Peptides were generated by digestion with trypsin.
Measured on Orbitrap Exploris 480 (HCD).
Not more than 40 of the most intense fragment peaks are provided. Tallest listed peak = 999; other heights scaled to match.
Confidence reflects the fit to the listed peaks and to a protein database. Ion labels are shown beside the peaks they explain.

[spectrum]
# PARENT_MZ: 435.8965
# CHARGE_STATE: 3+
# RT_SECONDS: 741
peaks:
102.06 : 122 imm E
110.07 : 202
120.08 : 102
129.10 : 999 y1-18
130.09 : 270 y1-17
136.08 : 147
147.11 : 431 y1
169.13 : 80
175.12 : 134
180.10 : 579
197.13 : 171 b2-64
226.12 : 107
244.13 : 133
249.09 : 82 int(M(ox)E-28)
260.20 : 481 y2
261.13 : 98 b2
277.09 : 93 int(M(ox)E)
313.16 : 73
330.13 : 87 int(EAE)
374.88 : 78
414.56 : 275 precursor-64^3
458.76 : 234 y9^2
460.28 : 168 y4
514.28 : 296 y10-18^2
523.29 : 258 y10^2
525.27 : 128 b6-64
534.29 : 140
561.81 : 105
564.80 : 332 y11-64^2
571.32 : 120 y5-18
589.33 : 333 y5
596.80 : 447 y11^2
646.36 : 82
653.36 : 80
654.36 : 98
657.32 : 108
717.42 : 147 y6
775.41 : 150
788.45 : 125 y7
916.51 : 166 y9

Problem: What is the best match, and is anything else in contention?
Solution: LM(ox)EGAAKEAELK (prob. 0.99)

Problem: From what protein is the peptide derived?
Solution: sulfate adenylyltransferase (sat, A0A4P6HMC6, Solidesulfovibrio carbinolicus), residues 17 to 28.

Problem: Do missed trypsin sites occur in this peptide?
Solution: 1, after K7.